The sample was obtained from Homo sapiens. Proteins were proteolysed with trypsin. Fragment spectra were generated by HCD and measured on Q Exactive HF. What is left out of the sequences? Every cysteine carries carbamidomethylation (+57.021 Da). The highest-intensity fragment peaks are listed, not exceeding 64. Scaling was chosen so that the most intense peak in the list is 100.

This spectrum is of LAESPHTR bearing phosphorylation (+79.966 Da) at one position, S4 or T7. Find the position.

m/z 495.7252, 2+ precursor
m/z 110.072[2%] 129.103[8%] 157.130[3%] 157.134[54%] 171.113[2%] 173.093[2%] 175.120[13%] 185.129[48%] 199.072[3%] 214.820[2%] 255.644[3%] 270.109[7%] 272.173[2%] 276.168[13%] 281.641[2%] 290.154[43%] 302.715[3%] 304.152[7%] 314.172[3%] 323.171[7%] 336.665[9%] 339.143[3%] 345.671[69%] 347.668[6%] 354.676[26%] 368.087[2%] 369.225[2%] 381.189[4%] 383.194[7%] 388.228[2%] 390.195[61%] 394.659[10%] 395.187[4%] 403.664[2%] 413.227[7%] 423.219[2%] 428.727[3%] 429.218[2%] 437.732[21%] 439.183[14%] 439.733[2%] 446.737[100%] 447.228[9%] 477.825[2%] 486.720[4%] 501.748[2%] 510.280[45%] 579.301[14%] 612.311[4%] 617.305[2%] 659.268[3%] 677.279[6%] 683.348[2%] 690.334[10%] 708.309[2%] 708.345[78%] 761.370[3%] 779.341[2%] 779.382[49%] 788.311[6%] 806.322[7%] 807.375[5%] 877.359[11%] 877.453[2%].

S4 is the modified position, so the peptide reads LAES[Phospho]PHTR. y_2 at 276.168, y_3 at 413.227 and y_4 at 510.280 can be explained by S4 but not by T7.

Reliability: 0.99
Fragment matches: {"175.120": "y_1", "276.168": "y_2", "413.227": "y_3", "510.280": "y_4", "255.644": "y_4^2+", "677.279": "y_5", "339.143": "y_5^2+", "806.322": "y_6", "403.664": "y_6^2+", "877.359": "y_7", "439.183": "y_7^2+", "185.129": "b_2", "314.172": "b_3", "579.301": "y_5-H3PO4", "659.268": "y_5-H2O", "290.154": "y_5-H3PO4^2+", "708.345": "y_6-H3PO4", "788.311": "y_6-H2O", "354.676": "y_6-H3PO4^2+", "394.659": "y_6-H2O^2+", "779.382": "y_7-H3PO4", "390.195": "y_7-H3PO4^2+", "383.194": "b_4-H3PO4", "617.305": "b_6-H3PO4", "157.134": "a_2", "446.737": "p-H3PO4^2+", "486.720": "p-H2O^2+", "368.087": "internal AES[Phospho]", "110.072": "immonium H"}